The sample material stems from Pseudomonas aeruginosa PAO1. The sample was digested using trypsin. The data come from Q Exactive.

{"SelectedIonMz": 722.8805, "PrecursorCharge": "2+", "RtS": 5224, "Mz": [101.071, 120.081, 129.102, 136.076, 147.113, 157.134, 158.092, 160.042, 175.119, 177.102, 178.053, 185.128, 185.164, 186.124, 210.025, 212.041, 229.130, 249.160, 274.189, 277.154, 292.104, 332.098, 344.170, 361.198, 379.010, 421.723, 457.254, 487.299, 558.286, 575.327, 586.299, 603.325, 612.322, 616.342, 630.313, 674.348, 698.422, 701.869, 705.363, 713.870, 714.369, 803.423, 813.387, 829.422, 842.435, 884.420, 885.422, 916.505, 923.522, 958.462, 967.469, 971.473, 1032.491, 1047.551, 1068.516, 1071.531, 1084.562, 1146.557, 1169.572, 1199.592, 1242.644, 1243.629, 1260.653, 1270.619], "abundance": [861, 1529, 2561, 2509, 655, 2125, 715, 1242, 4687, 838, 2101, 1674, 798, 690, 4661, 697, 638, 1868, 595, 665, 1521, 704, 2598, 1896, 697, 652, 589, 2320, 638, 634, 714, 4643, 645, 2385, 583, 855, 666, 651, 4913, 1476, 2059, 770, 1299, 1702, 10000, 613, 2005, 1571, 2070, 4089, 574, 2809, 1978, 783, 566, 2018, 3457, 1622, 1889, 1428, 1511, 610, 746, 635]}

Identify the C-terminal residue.
R, arginine.

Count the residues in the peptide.
It contains 12 residues.

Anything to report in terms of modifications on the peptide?
Nope.

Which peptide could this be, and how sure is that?
1. GFRIEPEEIQAR | very high

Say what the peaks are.
m/z 101.07: immonium Q
m/z 120.08: immonium F
m/z 158.09: y1-NH3
m/z 175.12: y1
m/z 177.10: a2
m/z 229.13: y2-NH3
m/z 344.17: b3-NH3
m/z 361.20: b3
m/z 421.72: y7 2+
m/z 457.25: b4-NH3
m/z 487.30: y4
m/z 575.33: a5
m/z 586.30: b5-NH3
m/z 603.33: b5
m/z 612.32: y10-NH3 2+
m/z 616.34: y5
m/z 713.87: precursor-H2O 2+
m/z 714.37: precursor-NH3 2+
m/z 829.42: b7
m/z 842.44: y7
m/z 958.46: b8
m/z 971.47: y8
m/z 1071.53: b9
m/z 1084.56: y9
m/z 1199.59: b10

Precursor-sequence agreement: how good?
The computed m/z is 722.8808; the error is therefore -0.4 ppm.

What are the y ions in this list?
y1, y4, y5, y7, y8 and y9.

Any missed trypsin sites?
Cleavage was missed after R3, for a total of 1.

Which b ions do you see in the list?
b3, b5, b7, b8, b9 and b10.